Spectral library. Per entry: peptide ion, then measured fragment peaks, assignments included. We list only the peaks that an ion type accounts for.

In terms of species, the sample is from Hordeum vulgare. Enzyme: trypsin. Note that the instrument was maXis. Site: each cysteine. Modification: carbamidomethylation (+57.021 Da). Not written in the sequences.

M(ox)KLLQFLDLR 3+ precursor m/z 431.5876
mz:271.1778 int:6.71 y2-NH3
mz:288.2047 int:100.00 y2
mz:361.2217 int:3.19 a3
mz:371.2104 int:3.25 b3-H2O
mz:376.1875 int:3.27 int FLD
mz:389.2205 int:10.31 b3
mz:403.2312 int:17.98 y3
mz:474.3088 int:3.88 a4
mz:502.3028 int:2.37 b4
mz:613.3442 int:3.42 b5-NH3
mz:630.3655 int:3.33 b5
mz:663.3839 int:8.45 y5
Reliability: strong, 95%

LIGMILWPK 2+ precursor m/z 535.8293
mz:284.1980 int:24.29 b3
mz:302.1552 int:100.00 int IGM
mz:387.2464 int:15.80 a4
mz:412.2377 int:9.20 y3-H2O
mz:415.2382 int:47.75 b4
mz:430.2498 int:32.03 y3
mz:543.3350 int:8.29 y4
mz:656.4165 int:12.36 y5
mz:844.4801 int:28.86 y7
Reliability: very strong, 99%